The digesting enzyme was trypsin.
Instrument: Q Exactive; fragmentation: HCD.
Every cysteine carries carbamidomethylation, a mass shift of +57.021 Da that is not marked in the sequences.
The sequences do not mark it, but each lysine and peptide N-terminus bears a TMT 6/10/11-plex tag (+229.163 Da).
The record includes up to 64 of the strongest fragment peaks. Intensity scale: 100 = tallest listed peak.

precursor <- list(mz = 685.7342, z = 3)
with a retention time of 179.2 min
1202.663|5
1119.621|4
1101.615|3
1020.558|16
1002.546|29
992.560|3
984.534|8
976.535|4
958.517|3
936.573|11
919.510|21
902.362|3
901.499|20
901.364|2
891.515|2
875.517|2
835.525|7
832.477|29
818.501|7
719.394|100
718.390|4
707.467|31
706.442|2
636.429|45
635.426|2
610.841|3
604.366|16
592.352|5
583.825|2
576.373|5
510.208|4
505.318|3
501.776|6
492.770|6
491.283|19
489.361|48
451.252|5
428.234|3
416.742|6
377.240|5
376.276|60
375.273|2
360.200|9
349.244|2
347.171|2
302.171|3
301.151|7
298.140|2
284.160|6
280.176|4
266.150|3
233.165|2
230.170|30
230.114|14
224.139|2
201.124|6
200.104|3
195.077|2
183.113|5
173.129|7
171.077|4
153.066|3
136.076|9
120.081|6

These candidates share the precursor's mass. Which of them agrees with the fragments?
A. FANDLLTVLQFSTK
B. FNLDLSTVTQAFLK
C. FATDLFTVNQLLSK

Option B, FNLDLSTVTQAFLK.

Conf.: 99%
Annotation: 120.081 immonium F; 173.129 int(LS-CO); 183.113 int(LS-H2O); 200.104 int(QA); 201.124 int(LS); 230.114 int(TQ); 230.170 whole tag; 284.160 int(LST-H2O); 301.151 int(TQA); 302.171 int(LST); 347.171 int(QAF); 349.244 a1; 376.276 y1; 377.240 b1; 489.361 y2; 491.283 b2; 576.373 a3; 604.366 b3; 636.429 y3; 707.467 y4; 719.394 b4; 818.501 y5-NH3; 832.477 b5; 835.525 y5; 891.515 a6; 901.499 b6-H2O; 919.510 b6; 936.573 y6; 992.560 a7; 1002.546 b7-H2O; 1020.558 b7; 1101.615 b8-H2O; 1119.621 b8; 1202.663 b9-H2O